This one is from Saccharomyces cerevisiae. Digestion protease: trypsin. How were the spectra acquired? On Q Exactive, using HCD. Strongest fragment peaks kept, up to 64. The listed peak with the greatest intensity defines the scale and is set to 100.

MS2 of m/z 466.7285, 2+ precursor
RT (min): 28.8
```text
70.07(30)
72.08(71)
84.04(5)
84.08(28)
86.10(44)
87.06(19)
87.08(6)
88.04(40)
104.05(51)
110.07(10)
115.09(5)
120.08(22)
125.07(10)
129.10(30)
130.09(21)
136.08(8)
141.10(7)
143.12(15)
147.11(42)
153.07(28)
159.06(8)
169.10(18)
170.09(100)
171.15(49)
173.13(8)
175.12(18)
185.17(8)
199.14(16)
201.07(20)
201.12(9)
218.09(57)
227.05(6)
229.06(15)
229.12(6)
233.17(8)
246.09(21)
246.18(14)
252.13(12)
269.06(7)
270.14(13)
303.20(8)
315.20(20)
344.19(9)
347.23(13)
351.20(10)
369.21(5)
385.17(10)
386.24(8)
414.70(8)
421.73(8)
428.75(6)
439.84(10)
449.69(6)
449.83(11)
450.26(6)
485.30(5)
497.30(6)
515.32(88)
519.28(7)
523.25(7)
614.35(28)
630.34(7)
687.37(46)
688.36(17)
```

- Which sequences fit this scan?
  NMGDPATVK - 99%

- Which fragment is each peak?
  515.32 y5 | 72.08 immonium V | 218.09 a2 | 104.05 immonium M | 687.37 y7 | 147.11 y1 | 88.04 immonium D | 129.10 y1-H2O | 70.07 immonium P | 84.08 immonium K-NH3 | 246.09 b2 | 130.09 y1-NH3 | 87.06 a1 | 169.10 internal-PA | 229.06 b2-NH3 | 246.18 y2 | 270.14 internal-PAT | 347.23 y3 | 252.13 internal-PAT-H2O | 344.19 y7++ | 201.12 y4-NH3++ | 141.10 internal-PA-CO | 630.34 y6 | 497.30 y5-H2O | 369.21 internal-PATV

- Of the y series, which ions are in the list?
  y1, y2, y3, y5, y6 and y7.